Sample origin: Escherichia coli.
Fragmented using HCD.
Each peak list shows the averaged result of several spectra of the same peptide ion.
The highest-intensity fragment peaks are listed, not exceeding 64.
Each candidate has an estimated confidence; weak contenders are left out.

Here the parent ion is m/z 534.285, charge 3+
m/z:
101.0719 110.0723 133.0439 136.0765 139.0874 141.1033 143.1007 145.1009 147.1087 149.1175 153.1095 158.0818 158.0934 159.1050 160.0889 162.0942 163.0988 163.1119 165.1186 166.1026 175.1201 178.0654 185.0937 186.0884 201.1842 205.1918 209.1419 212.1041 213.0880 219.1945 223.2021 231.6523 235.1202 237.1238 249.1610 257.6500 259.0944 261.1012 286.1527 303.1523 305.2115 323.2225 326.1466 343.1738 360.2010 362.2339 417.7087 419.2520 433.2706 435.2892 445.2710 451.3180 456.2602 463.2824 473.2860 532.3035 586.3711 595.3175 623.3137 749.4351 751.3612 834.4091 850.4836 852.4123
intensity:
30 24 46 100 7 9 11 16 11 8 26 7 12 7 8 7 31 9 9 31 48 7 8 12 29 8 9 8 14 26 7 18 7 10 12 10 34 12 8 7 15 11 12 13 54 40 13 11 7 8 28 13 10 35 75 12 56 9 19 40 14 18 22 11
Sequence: [iTRAQ8plex]-GTC[Carbamidomethyl]QTYILGQR [confident, 99%]
Formula: C61[13C]7H113N20[15N]O21S
Explained intensity: 56%
Source protein: Osmotically-inducible putative lipoprotein OsmE (osmE, P0ADB1)
Taxon: Escherichia coli
Order taken from the database: G9-Q10
Fragment annotation: 101.0719 Q immonium, 133.0439 C(cam) immonium, 136.0765 Y immonium, 158.0934 y_1-NH3, 175.1201 y_1, 186.0884 int. GQ, 286.1527 y_2-NH3, 305.2115 cleaved tag, 343.1738 y_3-NH3, 360.2010 y_3, 362.2339 b_1, 435.2892 a_2, 445.2710 b_2-H2O, 456.2602 y_4-NH3, 463.2824 b_2, 473.2860 y_4, 586.3711 y_5, 595.3175 a_3, 623.3137 b_3, 749.4351 y_6, 834.4091 b_5-H2O, 850.4836 y_7